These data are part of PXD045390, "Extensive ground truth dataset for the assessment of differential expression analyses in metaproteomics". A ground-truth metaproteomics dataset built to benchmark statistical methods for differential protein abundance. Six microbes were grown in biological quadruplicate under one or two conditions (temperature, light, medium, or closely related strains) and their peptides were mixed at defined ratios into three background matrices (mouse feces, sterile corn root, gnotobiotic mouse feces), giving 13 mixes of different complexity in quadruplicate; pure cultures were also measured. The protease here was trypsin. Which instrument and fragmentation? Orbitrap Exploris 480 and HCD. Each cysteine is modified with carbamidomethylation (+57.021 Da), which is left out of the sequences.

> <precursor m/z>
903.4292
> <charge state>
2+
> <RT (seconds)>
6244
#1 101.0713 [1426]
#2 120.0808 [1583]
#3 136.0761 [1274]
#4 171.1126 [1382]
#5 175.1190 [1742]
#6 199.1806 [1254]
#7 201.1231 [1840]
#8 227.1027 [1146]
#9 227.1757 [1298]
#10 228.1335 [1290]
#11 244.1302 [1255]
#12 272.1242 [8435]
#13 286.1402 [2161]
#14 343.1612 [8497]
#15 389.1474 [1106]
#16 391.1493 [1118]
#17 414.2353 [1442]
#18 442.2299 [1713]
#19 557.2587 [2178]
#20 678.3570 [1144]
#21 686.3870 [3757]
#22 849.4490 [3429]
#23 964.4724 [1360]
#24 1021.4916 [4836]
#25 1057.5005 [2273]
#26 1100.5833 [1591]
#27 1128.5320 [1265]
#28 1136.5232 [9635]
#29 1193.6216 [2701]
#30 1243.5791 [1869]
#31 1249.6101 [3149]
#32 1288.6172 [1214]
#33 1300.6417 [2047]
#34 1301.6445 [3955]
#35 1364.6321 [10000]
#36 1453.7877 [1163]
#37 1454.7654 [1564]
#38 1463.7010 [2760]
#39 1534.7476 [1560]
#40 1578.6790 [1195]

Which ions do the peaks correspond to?
  175.1190 y1 +R
  686.3870 y6
  849.4490 y7 +Y
  964.4724 y8 +D
  1021.4916 y9 +G
  1136.5232 y10 +D
  1249.6101 y11 +I
  1364.6321 y12 +D
  1463.7010 y13 +V
  1534.7476 y14 +A
  272.1242 b3 +DGV
  343.1612 b4 +A
  442.2299 b5 +V
  557.2587 b6 +D
  244.1302 a3
  414.2353 a5
  171.1126 int. VA
  227.1027 int. PE
  228.1335 int. GVA
  286.1402 int. AVD
  136.0761 imm(Y)

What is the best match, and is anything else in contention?
DGVAVDIDGDYPETLAR (prob. 99%)